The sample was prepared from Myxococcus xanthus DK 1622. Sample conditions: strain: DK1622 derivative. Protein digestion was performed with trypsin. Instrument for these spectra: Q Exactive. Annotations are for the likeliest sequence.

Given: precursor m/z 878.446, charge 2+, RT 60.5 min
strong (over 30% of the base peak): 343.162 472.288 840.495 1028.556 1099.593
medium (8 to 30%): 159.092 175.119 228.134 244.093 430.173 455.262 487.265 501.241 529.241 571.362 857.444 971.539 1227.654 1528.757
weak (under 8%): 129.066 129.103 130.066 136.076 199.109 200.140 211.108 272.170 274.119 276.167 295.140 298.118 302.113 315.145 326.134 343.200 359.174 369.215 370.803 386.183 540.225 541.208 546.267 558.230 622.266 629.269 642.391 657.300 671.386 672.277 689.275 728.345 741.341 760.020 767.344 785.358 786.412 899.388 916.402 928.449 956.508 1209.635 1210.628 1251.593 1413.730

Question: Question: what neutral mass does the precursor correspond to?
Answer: 1754.877 Da, which is the difference m/z − 1.00728 multiplied by 2.

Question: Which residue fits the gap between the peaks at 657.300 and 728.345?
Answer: Observed difference: 71.045. Matching residue: alanine (A). Residue mass: 71.037.

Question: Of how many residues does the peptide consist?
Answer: It contains 16 residues.

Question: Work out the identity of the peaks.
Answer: 129.066 int AG, 159.092 immonium W, 175.119 y1, 199.109 int PT, 200.140 a2, 211.108 b2-NH3, 228.134 b2, 244.093 int QD, 274.119 int DW-CO, 276.167 y2, 302.113 int DW, 315.145 int WQ, 326.134 b3-NH3, 343.162 b3, 369.215 int PTAV, 386.183 int WQA, 430.173 int QDW, 455.262 y4-NH3, 472.288 y4, 529.241 b4, 558.230 int QDWQ, 571.362 y5, 642.391 y6, 657.300 b5, 728.345 b6, 767.344 b7-H2O, 785.358 b7, 840.495 y8, 916.402 b8, 971.539 y9, 1028.556 y10, 1099.593 y11, 1209.635 y12-H2O, 1210.628 y12-NH3, 1227.654 y12, 1413.730 y13, 1528.757 y14

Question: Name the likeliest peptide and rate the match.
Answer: VQDWQAGMPTAVPVTR
Reliability: 99%

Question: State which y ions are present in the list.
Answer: y1, y2, y4, y5, y6, y8, y9, y10, y11, y12, y13 and y14.

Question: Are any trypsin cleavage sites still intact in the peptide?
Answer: There are none.

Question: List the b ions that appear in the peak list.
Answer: b2, b3, b4, b5, b6, b7 and b8.